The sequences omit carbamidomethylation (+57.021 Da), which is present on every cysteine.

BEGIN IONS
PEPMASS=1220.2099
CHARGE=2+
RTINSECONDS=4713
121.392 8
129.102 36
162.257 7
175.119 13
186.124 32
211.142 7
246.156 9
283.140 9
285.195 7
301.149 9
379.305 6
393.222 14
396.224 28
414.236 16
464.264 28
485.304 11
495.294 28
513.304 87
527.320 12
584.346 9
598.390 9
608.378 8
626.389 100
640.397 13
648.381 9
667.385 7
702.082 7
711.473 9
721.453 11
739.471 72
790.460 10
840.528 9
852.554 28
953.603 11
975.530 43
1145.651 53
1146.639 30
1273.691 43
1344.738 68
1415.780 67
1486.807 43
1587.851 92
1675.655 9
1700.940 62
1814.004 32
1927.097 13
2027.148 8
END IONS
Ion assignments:
175.119 y1
186.124 int. GK
246.156 y2
285.195 int. GKV
301.149 int. DGK
393.222 y3
396.224 b4-H2O
414.236 b4
464.264 y4
495.294 b5-H2O
513.304 b5
598.390 a6
608.378 b6-H2O
626.389 b6
648.381 y6
667.385 b14-H2O++
711.473 a7
721.453 b7-H2O
739.471 b7
790.460 y8
852.554 b8
953.603 b9
975.530 y10
1145.651 y12
1273.691 y13
1344.738 y14
1415.780 y15
1486.807 y16
1587.851 y17
1700.940 y18
1814.004 y19
1927.097 y20
Proposed peptide: LDGKVIILTAAAQGIGQAAALAFAR
Confidence: 0.99
Could also be: n/a
Chemical formula: C110H187N31O31
Calculated monoisotopic mass: 2438.4009 Da
Precursor mass error: +1.8 ppm
Bonds covered: 17 of 24
Taxon: Homo sapiens
Order not shown by the fragments: L1-K4, G14-I15, G16-Q17, A20-L21

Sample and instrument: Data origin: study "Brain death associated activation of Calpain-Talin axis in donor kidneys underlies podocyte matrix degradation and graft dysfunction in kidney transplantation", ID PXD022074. The sample is from Homo sapiens. Recorded for this sample: run type: fraction series; material: kidney cortex biopsy, pooled; fraction: gel slice 19. Protein digestion was performed with trypsin. Spectrometer: Q Exactive HF.